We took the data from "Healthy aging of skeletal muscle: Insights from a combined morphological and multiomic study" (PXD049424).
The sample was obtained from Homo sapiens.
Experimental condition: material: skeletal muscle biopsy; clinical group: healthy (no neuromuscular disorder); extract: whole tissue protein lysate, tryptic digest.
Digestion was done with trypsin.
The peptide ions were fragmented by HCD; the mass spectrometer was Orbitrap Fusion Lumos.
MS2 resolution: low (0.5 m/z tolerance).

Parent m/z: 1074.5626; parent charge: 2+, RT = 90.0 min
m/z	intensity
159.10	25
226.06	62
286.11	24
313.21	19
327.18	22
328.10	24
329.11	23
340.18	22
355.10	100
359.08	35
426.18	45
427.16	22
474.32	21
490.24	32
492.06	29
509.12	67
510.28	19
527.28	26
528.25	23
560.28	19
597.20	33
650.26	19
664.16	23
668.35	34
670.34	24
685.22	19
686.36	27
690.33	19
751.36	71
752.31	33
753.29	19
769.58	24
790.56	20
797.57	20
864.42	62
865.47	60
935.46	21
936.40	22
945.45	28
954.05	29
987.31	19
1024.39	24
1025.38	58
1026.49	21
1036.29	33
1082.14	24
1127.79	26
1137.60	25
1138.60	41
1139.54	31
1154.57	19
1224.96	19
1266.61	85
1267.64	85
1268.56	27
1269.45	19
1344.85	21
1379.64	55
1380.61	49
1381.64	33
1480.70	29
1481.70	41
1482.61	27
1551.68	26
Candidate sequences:
1) [Formyl]-TLPQEATIETTAISSSMVIK | 35%
2) T[Formyl]LPQEATIETTAISSSMVIK | 20%
Precursor neutral mass: 2147.111 Da
Interpreted peaks for the leading candidate: b(3) (340.18) | y(3) (359.08) | y(4) (490.24) | y(5)-NH3 or y(11)-H2O 2+ (560.28) | b(5) (597.20) | b(6)-H2O (650.26) | y(6) (664.16) | b(6) (668.35) | y(13) 2+ (690.33) | y(7) (751.36) | y(7) iso1 (752.31) | y(8) (864.42) | y(9) (935.46) | y(11) (1137.60) | y(12) (1266.61) | y(13) (1379.64) | y(13) iso1 (1380.61) | y(14) (1480.70) | y(15) (1551.68)